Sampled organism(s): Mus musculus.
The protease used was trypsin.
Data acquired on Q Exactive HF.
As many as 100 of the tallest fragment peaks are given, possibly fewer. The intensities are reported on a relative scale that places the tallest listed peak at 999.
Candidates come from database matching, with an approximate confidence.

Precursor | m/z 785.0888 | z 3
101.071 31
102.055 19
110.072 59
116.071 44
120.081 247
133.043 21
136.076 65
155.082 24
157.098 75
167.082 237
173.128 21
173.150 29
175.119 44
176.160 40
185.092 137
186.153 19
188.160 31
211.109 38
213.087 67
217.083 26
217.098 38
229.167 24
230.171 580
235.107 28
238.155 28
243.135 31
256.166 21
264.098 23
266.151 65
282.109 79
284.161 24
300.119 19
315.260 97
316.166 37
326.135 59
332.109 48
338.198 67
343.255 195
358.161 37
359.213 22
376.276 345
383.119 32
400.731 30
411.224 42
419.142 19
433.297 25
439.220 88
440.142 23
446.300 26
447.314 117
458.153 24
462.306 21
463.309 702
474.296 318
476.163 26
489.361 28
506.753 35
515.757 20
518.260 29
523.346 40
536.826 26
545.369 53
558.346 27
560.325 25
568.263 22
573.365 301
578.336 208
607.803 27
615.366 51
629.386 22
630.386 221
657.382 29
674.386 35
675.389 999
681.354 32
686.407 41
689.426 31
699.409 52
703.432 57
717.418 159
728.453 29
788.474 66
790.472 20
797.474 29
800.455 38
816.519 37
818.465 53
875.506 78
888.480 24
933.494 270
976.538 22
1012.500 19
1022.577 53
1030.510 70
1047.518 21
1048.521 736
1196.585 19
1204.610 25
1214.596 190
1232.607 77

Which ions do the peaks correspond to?
y1 376.276
y2 463.309
y3 578.336
y4 675.389
y4 2+ 338.198
y5 788.474
y6 875.506
y7 1022.577
b1 343.255
b2 474.296
b3 573.365
b4 630.386
b5 717.418
b6 818.465
b7 933.494
b8 1048.521
b10 1232.607
y3-H2O 560.325
y4-H2O 657.382
b5-H2O 699.409
b6-H2O 800.455
b8-H2O 1030.510
b10-H2O 1214.596
a1 315.260
a2 446.300
a3 545.369
a5 689.426
a6 790.472
a10 1204.610
internal-VG 157.098
internal-PS-H2O 167.082
internal-PS 185.092
internal-DP 213.087
internal-TD 217.083
internal-FS-H2O 217.098
internal-FS 235.107
internal-PSV-H2O 266.151
internal-DPS-H2O 282.109
internal-PSV 284.161
internal-DPS 300.119
internal-TDD 332.109
internal-STDD 419.142
internal-PSVFS 518.260
imm. F 120.081
whole tag 230.171

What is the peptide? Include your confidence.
{"[+229.1629]-IMVGSTDDPSVFSLPDSK[+229.1629]": "secure, 99%"}

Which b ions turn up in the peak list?
b1, b2, b3, b4, b5, b6, b7, b8 and b10.